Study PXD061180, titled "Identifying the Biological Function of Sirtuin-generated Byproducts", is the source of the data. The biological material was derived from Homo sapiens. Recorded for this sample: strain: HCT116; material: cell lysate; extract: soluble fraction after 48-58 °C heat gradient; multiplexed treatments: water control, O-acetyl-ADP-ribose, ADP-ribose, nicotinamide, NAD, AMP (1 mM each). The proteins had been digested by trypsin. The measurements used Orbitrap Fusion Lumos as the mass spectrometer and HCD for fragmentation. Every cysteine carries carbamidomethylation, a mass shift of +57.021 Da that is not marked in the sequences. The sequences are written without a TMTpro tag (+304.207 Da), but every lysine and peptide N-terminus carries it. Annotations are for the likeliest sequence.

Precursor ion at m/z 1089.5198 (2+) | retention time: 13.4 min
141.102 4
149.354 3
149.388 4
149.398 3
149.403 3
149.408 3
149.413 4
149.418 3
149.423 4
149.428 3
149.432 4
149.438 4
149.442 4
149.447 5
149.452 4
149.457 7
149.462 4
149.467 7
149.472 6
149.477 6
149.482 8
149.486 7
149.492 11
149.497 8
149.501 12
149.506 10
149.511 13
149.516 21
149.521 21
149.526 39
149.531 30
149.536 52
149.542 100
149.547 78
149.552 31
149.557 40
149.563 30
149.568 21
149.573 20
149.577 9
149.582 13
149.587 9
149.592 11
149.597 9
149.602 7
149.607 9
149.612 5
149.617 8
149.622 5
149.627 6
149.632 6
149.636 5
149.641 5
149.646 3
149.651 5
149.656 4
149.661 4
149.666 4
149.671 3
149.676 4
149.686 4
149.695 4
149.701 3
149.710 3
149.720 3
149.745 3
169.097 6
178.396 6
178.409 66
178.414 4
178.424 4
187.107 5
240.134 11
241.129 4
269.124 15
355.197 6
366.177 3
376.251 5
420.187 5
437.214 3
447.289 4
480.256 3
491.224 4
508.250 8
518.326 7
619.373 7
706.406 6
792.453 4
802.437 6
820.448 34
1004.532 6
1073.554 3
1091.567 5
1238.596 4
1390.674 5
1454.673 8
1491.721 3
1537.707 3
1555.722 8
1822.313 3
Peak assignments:
y2 +AP: 187.107
y4 +PA: 355.197
b1 +A: 376.251
b2 +A: 447.289
b3 +A: 518.326
b4 +T: 619.373
b5 +S: 706.406
b6 +N: 820.448
b8 +PS: 1004.532
b9 +S: 1091.567
b10 +M(ox): 1238.596
b12 +TD: 1454.673
b13 +T: 1555.722
y2-H2O: 169.097
y3-H2O: 240.134
b6-H2O: 802.437
b9-H2O: 1073.554
b12-CH4SO: 1390.674
b13-CH4SO: 1491.721
b13-H2O: 1537.707
a6: 792.453
First choice: AAATSNPSSM(ox)TDTPGNPAAP
Conf.: good, 90%
Runners-up: none
Mods: oxidation on M10; Calculated monoisotopic mass: 2177.0231 Da; Intensity explained: 14%; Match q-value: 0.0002; Observed mass: 2177.025 Da; Residues whose order the peaks leave open: P7-S8, T11-D12, P14-N16, P17-A18, A19-P20